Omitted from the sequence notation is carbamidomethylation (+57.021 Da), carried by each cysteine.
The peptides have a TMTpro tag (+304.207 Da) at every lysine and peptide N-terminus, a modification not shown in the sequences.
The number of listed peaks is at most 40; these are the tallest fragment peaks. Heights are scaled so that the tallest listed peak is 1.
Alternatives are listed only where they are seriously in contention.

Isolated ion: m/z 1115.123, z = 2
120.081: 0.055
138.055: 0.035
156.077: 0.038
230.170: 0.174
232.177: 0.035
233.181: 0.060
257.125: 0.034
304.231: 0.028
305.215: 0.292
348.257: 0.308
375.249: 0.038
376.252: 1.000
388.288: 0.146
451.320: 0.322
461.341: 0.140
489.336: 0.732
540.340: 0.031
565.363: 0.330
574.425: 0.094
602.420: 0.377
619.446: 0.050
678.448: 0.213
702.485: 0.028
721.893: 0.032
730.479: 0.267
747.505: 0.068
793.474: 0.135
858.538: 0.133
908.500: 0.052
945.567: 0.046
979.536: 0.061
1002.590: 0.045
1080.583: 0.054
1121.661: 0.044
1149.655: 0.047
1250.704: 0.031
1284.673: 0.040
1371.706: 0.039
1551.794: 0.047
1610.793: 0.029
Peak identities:
- y1 +K, 451.320
- y2 +N, 565.363
- y3 +I, 678.448
- y4 +D, 793.474
- y5 +D, 908.500
- y6 +A, 979.536
- y7 +T, 1080.583
- y9 +GF, 1284.673
- y10 +S, 1371.706
- b1 +A, 376.252
- b2 +L, 489.336
- b3 +L, 602.420
- b4 +Q, 730.479
- b5 +Q, 858.538
- b6 +S, 945.567
- b7 +G, 1002.590
- b8 +F, 1149.655
- b9 +T, 1250.704
- b12 +ADD, 1551.794
- y12-NH3, 1610.793
- a1, 348.257
- a2, 461.341
- a3, 574.425
- a4, 702.485
- a8, 1121.661
- int. QQ, 257.125
- imm. F, 120.081
- intact tag, 305.215
Candidate: ALLQQSGFTADDINK
ID confidence: 0.99
PTMs: only the fixed ones
Monoisotopic mass: 2228.2298 Da
Matched intensity: 87%
Bond coverage: 14 of 14
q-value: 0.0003
Protein: Heat shock 70 kDa protein 14 (Hspa14, Q6AYB4)
Order taken from the database: none

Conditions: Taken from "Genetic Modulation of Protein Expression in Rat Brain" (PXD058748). In terms of species, the sample is from Rattus norvegicus. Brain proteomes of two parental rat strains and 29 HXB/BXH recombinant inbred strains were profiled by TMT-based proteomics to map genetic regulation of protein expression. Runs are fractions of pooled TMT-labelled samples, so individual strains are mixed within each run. The sample: material: whole brain. Proteins were subjected to digestion with trypsin. These are HCD spectra acquired on Orbitrap Fusion.